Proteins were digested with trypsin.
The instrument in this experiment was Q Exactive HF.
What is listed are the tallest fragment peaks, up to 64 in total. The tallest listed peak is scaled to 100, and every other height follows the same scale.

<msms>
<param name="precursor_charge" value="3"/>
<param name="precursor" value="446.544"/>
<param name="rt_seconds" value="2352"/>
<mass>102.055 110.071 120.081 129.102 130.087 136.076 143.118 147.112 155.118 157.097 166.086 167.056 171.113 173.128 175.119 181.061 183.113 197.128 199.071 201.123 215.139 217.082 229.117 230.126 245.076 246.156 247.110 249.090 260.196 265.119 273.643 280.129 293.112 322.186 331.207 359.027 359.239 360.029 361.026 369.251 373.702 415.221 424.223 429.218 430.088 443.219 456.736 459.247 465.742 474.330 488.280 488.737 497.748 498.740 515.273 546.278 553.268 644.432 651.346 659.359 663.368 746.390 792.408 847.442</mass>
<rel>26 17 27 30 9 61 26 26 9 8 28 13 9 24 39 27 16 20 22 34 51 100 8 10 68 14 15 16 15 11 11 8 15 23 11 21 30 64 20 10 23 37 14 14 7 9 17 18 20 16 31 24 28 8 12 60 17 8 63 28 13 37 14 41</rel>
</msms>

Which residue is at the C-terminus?
Arginine, written R.

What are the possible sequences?
DEVM[Oxidation]TSLSHFR
Confidence: 99%
Also possible: nothing close

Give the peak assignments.
102.06 Imm-E, 110.07 Imm-H, 120.08 Imm-F, 175.12 y1, 217.08 a2, 230.13 y3^2, 245.08 b2, 273.64 y4^2, 322.19 y2, 373.70 y6^2, 415.22 y7-H2O^2, 424.22 y7^2, 459.25 y3, 465.74 y8-CH4SO^2, 488.74 y8-H2O^2, 497.75 y8^2, 546.28 y4, 659.36 y5, 746.39 y6, 847.44 y7